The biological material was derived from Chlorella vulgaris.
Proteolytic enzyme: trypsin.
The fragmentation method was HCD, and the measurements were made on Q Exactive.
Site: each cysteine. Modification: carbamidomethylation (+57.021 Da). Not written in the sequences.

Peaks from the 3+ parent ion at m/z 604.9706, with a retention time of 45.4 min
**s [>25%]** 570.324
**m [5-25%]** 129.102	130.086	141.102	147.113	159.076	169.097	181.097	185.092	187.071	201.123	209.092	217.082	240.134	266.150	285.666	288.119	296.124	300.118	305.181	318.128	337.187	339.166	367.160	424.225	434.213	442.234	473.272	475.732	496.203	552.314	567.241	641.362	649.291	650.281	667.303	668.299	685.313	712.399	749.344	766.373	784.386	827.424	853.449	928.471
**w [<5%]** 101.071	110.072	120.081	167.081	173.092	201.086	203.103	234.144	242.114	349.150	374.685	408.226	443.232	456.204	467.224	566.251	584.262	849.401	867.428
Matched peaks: [(101.071, "a1"), (129.102, "y1-H2O"), (130.086, "y1-NH3"), (141.102, "AP-CO internal"), (147.113, "y1"), (159.076, "SA internal"), (167.081, "PS-H2O internal"), (169.097, "AP internal"), (173.092, "AT internal"), (185.092, "PS internal"), (187.071, "DA internal"), (201.086, "AE internal"), (201.123, "TV internal"), (203.103, "TT internal"), (209.092, "b2-NH3"), (217.082, "TD internal"), (234.144, "y2"), (240.134, "AAP internal"), (266.150, "APP internal"), (285.666, "y6++"), (288.119, "SAE internal"), (296.124, "b3-NH3"), (300.118, "TTD-H2O internal"), (305.181, "y3"), (318.128, "TTD internal"), (337.187, "AAPP internal"), (367.160, "b4-NH3"), (473.272, "y5"), (496.203, "b5-NH3"), (552.314, "y6-H2O"), (566.251, "b6-H2O"), (567.241, "b6-NH3"), (570.324, "y6"), (584.262, "b6"), (641.362, "y7"), (667.303, "b7-H2O"), (685.313, "b7"), (712.399, "y8"), (766.373, "b8-H2O"), (784.386, "b8"), (827.424, "y9"), (867.428, "b9-H2O"), (928.471, "y10")]
Ranking:
- QPSAEATVTTDAAPPAASK 0.99
Modified residues: none
Matched intensity: 80%
Protein match: isoamylase (D9Q98_001187, A0A9D4TZE6)
Taxon: Chlorella vulgaris
Neutral mass: 1811.890 Da
Order not fixed by the main ion series: Q1-A6, P15-A16